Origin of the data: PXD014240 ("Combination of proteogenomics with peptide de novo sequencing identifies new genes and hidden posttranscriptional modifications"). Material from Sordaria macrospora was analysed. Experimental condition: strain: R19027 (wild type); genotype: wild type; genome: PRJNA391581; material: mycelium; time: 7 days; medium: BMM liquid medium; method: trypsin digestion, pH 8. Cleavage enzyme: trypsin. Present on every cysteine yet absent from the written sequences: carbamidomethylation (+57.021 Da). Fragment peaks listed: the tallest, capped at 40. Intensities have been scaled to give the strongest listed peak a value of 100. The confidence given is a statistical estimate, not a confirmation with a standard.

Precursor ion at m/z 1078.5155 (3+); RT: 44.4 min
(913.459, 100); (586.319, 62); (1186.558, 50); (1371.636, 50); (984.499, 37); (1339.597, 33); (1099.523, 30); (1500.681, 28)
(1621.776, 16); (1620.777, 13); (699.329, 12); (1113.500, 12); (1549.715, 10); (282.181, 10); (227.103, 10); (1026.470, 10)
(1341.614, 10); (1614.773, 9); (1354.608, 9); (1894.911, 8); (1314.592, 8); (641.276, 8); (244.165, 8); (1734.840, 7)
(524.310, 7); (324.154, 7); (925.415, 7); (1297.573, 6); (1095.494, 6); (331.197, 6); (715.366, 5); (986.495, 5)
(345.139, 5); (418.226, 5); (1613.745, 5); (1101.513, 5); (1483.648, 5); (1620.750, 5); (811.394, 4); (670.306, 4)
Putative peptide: SEQKPEPETSPEPLALEGQSDAPTEPASSPK
Chance of being right: 99%
Could also be: n/a
Modifications: none
Formula: C137H217N35O55
Theoretical neutral mass: 3232.5259 Da
Mass error: -0.4 ppm
Explained intensity: 92%
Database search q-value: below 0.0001
Protein match: BTB domain-containing protein (SMACR_07310, A0A8S8ZHR1)
Residues: 943-973
Organism: Sordaria macrospora
Fragment matches:
  227.10 internal PE
  244.17 y2
  282.18 internal PLA
  324.15 internal PEP
  331.20 y3
  345.14 b3
  418.23 y4
  524.31 internal PLALE
  586.32 y6
  641.28 internal PEPETS
  670.31 b12 2+
  699.33 b6
  715.37 y7
  913.46 y9
  925.42 b8
  984.50 y10
  1026.47 b9
  1095.49 b10-H2O
  1099.52 y11
  1113.50 b10
  1186.56 y12
  1297.57 y13-NH3
  1339.60 b12
  1354.61 y14-NH3
  1371.64 y14
  1483.65 y15-NH3
  1500.68 y15
  1549.72 b14
  1613.75 y16
  1620.78 b15
  1621.78 b15 13C
  1894.91 y19